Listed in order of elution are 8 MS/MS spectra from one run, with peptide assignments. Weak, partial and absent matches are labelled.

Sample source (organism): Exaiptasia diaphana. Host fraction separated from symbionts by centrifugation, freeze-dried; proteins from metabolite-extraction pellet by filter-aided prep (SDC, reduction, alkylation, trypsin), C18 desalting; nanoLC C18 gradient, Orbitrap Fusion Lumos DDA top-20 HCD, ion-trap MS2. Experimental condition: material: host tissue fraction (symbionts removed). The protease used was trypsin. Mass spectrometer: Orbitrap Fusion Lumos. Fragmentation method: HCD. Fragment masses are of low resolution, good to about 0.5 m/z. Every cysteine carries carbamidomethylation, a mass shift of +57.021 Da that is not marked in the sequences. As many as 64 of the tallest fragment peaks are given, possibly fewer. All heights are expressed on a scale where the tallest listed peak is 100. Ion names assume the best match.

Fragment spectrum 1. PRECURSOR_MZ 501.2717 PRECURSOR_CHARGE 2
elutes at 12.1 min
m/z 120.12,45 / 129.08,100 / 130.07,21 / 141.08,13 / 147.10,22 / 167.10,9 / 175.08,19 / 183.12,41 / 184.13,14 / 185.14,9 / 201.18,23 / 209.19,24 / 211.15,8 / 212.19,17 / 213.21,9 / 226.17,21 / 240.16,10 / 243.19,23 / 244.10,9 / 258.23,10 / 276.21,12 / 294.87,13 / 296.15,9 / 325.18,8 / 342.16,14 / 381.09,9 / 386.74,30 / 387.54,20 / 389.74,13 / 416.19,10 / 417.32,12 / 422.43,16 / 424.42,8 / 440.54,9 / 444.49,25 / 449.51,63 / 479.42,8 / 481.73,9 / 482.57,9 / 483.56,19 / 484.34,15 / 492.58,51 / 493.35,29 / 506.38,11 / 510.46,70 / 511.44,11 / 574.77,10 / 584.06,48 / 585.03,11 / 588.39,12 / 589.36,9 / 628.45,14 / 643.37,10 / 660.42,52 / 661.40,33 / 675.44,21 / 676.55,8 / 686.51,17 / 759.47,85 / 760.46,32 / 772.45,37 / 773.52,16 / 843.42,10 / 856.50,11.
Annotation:
175.08 → y1+
417.32 → y3+
660.42 → y5+
759.47 → y6+
444.49 → y7++
243.19 → b2+
342.16 → b3+
643.37 → y5-NH3+
226.17 → b2-NH3+
325.18 → b3-NH3+
492.58 → precursor-H2O++
760.46 → y6+ iso1
Top hit: NKVNELER
Confidence: 0.80

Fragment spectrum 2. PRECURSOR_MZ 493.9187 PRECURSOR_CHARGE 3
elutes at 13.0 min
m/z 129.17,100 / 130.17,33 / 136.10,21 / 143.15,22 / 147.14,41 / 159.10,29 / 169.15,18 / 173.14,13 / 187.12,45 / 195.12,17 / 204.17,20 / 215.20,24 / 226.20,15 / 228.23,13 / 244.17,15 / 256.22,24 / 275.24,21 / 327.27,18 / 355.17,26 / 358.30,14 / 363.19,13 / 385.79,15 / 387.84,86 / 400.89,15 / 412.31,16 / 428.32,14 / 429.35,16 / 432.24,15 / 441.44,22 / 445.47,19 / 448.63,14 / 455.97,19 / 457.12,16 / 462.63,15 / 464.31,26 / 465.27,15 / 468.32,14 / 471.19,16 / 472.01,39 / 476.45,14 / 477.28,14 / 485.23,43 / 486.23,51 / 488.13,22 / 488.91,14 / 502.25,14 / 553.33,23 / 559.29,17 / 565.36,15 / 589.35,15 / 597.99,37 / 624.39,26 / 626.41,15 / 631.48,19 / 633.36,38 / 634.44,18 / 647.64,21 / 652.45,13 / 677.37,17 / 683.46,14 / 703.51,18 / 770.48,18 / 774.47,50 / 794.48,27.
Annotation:
147.14 → y1+
275.24 → y3+
553.33 → y5+
624.39 → y6+
597.99 → y11++
647.64 → y12++
187.12 → b2+
464.31 → b9++
129.17 → y1-H2O+
169.15 → b2-H2O+
159.10 → a2+
488.13 → precursor-H2O+++
136.10 → imm(Y)
Top hit: DAVKKANEAYDGAK
Confidence: 0.95
Chemical formula: C63H102N18O23; Precursor mass error: -1.5 ppm; Bond coverage: 6 of 13

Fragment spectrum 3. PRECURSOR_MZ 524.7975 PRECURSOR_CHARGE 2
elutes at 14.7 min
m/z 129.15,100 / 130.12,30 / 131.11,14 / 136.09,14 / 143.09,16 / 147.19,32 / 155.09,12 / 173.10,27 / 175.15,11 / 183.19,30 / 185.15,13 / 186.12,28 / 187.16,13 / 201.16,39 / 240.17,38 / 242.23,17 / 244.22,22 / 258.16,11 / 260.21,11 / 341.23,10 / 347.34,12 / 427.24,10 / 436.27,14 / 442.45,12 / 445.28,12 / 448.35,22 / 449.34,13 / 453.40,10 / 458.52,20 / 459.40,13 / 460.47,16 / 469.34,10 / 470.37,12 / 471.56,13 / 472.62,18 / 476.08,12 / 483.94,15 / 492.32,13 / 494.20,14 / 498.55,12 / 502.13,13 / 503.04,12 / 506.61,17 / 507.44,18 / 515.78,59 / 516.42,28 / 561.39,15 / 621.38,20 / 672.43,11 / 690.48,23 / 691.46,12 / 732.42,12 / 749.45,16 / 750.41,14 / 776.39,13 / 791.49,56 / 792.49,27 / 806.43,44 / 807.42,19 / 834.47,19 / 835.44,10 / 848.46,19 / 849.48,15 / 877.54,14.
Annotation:
147.19 → y1+
260.21 → y2+
347.34 → y3+
448.35 → y4+
561.39 → y5+
690.48 → y6+
791.49 → y7+
258.16 → b2+
129.15 → y1-H2O+
242.23 → y2-H2O+
240.17 → b2-H2O+
341.23 → b3-H2O+
470.37 → b4-H2O+
515.78 → precursor-H2O++
691.46 → y6+ iso1
792.49 → y7+ iso1
Top hit: EKTEITSLK
Confidence: 0.99
Chemical formula: C45H81N11O17; Precursor mass error: -0.7 ppm; Bond coverage: 7 of 8; Protein: Uncharacterized protein (A0A913XQA7)

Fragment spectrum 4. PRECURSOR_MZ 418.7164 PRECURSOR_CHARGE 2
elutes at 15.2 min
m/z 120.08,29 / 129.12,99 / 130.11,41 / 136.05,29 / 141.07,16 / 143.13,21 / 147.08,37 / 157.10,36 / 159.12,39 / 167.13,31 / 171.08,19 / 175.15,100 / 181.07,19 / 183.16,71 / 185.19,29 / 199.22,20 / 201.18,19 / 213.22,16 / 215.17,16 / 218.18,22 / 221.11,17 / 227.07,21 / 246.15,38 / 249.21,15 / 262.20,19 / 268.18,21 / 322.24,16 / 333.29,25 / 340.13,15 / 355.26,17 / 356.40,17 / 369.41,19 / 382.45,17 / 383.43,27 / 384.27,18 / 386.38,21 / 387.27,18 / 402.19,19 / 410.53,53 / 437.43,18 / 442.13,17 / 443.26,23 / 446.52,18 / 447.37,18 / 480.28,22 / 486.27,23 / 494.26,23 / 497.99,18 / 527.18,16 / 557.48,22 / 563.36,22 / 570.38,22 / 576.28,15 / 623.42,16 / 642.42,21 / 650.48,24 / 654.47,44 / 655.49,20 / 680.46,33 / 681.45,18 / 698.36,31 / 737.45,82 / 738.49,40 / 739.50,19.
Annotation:
175.15 → y1+
494.26 → y4+
623.42 → y5+
680.46 → y6+
737.45 → y7+
369.41 → y7++
157.10 → b2+
563.36 → b6+
129.12 → a2+
136.05 → imm(Y)
681.45 → y6+ iso1
738.49 → y7+ iso1
Top hit: VGGEGYVR
Confidence: 0.90
Chemical formula: C36H57N11O12; Precursor mass error: -0.7 ppm; Bond coverage: 6 of 7; Protein: Tr-type G domain-containing protein (A0A913XE96)

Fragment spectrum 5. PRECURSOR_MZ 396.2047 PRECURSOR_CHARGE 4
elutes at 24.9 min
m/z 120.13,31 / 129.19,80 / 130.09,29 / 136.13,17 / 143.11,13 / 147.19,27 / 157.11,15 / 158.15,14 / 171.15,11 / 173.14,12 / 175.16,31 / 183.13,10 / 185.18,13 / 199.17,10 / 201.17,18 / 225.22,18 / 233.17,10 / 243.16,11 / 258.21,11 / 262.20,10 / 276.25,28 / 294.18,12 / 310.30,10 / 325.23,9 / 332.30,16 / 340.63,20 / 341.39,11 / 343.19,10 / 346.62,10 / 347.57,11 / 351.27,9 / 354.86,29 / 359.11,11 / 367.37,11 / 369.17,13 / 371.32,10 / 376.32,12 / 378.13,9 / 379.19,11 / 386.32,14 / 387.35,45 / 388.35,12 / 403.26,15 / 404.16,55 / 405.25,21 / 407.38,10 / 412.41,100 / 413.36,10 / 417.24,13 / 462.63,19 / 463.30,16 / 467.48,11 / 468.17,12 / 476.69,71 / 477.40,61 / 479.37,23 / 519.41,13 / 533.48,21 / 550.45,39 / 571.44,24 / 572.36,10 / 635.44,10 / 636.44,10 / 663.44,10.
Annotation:
175.16 → y1+
276.25 → y2+
404.16 → y3+
571.44 → b5+
354.86 → b6++
412.41 → b7++
476.69 → b8++
533.48 → b9++
258.21 → a2+ or y2-H2O+
405.25 → y3+ iso1
572.36 → b5+ iso1
Top hit: ERDGLHDELLQTR
Confidence: 0.99
Chemical formula: C65H108N22O24; Precursor mass error: -0.6 ppm; Bond coverage: 8 of 12; Protein: Rootletin-like coiled-coil domain-containing protein (A0A913X998)

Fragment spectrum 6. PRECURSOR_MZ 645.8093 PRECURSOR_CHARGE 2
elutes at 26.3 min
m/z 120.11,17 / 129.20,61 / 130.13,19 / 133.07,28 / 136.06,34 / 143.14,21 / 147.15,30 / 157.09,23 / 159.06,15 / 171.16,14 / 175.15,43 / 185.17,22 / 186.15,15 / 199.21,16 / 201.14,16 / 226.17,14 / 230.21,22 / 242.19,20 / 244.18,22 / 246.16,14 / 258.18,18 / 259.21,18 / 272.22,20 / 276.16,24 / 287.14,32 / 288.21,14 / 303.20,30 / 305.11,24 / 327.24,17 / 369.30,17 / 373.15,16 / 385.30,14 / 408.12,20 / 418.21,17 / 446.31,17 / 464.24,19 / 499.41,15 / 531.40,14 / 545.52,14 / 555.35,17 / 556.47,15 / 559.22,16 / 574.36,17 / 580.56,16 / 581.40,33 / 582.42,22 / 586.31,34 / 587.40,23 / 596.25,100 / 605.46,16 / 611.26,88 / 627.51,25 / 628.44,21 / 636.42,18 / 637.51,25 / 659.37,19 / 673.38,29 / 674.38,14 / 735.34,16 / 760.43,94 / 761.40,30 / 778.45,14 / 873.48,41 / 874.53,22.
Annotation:
175.15 → y1+
246.16 → y2+
303.20 → y3+
586.31 → y6+
673.38 → y7+
760.43 → y8+
873.48 → y9+
305.11 → b3+
531.40 → b5+
157.09 → y1-H2O+
287.14 → b3-H2O+
418.21 → b4+ or y4+
674.38 → y7+ iso1
761.40 → y8+ iso1
874.53 → y9+ iso1
Top hit: GSCLISSPADGAR
Confidence: 0.95
Chemical formula: C51H87N17O20S; Precursor mass error: +0.5 ppm; Bond coverage: 8 of 12; Protein: Galactokinase (A0A913Y9S0)

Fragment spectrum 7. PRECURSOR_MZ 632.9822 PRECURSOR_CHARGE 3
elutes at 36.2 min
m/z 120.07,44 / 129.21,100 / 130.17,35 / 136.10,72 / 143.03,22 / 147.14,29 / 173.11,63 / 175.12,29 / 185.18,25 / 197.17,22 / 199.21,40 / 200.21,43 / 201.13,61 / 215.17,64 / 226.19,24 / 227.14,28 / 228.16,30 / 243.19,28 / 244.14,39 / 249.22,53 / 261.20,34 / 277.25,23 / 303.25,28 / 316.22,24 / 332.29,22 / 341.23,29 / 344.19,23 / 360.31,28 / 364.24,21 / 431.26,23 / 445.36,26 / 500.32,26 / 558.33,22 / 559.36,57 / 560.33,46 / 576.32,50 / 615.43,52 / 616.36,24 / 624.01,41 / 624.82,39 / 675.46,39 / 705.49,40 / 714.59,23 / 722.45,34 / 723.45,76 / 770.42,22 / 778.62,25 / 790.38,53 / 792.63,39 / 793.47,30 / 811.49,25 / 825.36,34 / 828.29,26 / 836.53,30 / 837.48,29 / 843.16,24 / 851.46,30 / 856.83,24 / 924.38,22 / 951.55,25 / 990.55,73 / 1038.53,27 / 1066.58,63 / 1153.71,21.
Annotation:
147.14 → y1+
261.20 → y2+
360.31 → y3+
559.36 → y5+
722.45 → y6+
851.46 → y7+
576.32 → y10++
778.62 → y13++
828.29 → y14++
431.26 → b7++
215.17 → a2+
243.19 → b2+ or y2-H2O+
120.07 → imm(F)
136.10 → imm(Y)
Top hit: ELVFKEDGQEYAQVNK
Confidence: 0.99
Chemical formula: C84H129N21O29; Precursor mass error: -0.9 ppm; Bond coverage: 10 of 15; Protein: Eukaryotic translation initiation factor 4C (A0A913Y4U4)

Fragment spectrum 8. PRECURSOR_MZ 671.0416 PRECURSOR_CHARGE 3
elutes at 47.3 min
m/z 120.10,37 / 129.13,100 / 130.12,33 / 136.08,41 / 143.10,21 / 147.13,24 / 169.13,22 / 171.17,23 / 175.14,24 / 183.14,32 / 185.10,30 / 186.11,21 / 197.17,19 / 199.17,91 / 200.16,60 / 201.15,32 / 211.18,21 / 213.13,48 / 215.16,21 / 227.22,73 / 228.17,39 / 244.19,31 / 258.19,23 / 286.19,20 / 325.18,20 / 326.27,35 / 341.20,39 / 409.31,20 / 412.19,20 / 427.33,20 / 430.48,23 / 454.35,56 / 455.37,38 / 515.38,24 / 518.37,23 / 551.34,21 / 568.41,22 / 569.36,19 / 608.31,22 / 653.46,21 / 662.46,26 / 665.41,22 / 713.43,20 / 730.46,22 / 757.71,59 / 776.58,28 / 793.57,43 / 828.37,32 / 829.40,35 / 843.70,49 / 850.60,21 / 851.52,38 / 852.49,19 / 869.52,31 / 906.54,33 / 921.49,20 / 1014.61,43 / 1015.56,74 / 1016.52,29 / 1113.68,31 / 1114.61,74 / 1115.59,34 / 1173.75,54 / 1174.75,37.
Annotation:
147.13 → y1+
551.34 → y4+
793.57 → y6+
906.54 → y7+
1173.75 → y10+
757.71 → y13++
843.70 → y15++
213.13 → b2+
326.27 → b3+
427.33 → b4+
129.13 → y1-H2O+
258.19 → y2-NH3+
409.31 → b4-H2O+
185.10 → a2+
120.10 → imm(F)
1174.75 → y10+ iso1
Top hit: DPITAPDKPAVIEIEFKK
Confidence: 0.99
Chemical formula: C93H151N21O28; Precursor mass error: -0.4 ppm; Bond coverage: 9 of 17; Protein: Argininosuccinate synthase (A0A913XN09)